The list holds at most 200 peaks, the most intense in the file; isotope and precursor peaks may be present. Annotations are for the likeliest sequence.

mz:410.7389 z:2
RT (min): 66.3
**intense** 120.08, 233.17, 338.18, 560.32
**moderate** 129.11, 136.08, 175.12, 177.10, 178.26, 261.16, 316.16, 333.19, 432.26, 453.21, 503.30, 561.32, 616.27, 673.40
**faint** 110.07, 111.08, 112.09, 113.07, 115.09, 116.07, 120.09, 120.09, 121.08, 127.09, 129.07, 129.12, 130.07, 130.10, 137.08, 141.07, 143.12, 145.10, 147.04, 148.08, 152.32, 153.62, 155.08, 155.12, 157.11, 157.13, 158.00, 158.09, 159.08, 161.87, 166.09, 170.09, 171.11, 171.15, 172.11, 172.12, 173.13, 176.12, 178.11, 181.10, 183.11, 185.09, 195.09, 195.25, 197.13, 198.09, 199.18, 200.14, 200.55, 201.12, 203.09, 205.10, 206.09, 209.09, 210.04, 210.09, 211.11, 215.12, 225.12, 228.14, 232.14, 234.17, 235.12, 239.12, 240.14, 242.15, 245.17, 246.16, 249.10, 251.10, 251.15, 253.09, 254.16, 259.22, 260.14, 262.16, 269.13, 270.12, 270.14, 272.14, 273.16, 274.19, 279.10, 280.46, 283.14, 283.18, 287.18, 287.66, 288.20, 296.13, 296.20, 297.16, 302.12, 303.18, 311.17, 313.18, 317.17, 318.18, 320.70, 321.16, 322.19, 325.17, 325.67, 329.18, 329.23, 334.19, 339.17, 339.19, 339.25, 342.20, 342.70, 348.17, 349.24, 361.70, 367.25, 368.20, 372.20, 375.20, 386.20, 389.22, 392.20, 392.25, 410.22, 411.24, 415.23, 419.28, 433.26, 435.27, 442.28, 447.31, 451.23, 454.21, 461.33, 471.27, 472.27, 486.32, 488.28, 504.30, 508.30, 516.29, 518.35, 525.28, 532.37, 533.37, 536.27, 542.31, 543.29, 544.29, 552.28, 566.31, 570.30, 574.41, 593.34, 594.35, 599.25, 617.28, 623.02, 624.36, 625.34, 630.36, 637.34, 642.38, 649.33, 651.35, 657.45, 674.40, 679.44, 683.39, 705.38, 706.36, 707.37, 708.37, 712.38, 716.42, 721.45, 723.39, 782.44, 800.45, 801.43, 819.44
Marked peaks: 175.12 y1 +R, 232.14 y2 +G, 333.19 y3 +T, 432.26 y4 +V, 503.30 y5 +A, 560.32 y6 +G, 673.40 y7 +L, 261.16 b2 +FL, 318.18 b3 +G, 389.22 b4 +A, 488.28 b5 +V, 157.11 y1-H2O, 158.09 y1-NH3, 215.12 y2-NH3, 316.16 y3-NH3, 415.23 y4-NH3, 542.31 y6-H2O, 543.29 y6-NH3, 233.17 a2, 129.07 internal GA, 141.07 internal TG-H2O, 143.12 internal LG-CO, 159.08 internal TG, 171.11 internal LG, 173.13 internal VT-CO, 183.11 internal VT-H2O, 201.12 internal VT, 228.14 internal GAV, 242.15 internal LGA, 329.18 internal GAVT, 112.09 immonium R-NH3, 120.08 immonium F, 129.12 immonium R, 121.08 immonium F isotope, 172.12 internal LG isotope, 176.12 y1 isotope, 234.17 a2 isotope, 262.16 b2 isotope, 317.17 y3-NH3 isotope, 334.19 y3 isotope, 433.26 y4 isotope, 504.30 y5 isotope, 544.29 y6-NH3 isotope, 561.32 y6 isotope, 674.40 y7 isotope
Candidate sequences: {"FLGAVTGR": "99%"}
Modifications: none
Elemental formula: C37H61N11O10
Precursor mass error: +3.6 ppm
Matched intensity: 62%
Cleavages seen: 7 of 7
Species: Rhizobium etli
Precursor neutral mass: 819.463 Da
Residues whose order the peaks leave open: none

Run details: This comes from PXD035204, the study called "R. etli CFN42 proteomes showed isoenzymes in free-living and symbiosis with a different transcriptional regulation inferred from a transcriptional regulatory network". The material is from Rhizobium etli CFN 42. Recorded for this sample: strain: CFN42; material: bacteroids from root nodules; setting: symbiosis with Phaseolus vulgaris; time: 18 days post-inoculation. Proteins were digested with trypsin. Acquisition: HCD on LTQ.